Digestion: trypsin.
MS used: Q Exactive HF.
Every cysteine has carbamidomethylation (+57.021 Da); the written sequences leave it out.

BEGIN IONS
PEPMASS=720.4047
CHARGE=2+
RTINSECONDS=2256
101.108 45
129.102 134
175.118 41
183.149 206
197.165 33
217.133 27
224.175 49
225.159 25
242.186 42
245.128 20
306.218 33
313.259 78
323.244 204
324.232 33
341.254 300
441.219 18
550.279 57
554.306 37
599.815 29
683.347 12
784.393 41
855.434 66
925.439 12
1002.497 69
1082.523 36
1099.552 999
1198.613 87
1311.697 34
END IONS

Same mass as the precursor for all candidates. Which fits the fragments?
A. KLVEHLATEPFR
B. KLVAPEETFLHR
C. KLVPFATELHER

Answer: C, KLVPFATELHER.

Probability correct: 99%
Interpreted peaks:
m/z 101.108: a1
m/z 175.118: y1
m/z 217.133: int(PF-CO)
m/z 224.175: b2-H2O
m/z 225.159: b2-NH3
m/z 242.186: b2
m/z 245.128: int(PF)
m/z 313.259: a3
m/z 323.244: b3-H2O
m/z 341.254: b3
m/z 441.219: y3
m/z 550.279: y9++
m/z 554.306: y4
m/z 599.815: y10++
m/z 683.347: y5
m/z 784.393: y6
m/z 855.434: y7
m/z 1002.497: y8
m/z 1082.523: y9-NH3
m/z 1099.552: y9
m/z 1198.613: y10
m/z 1311.697: y11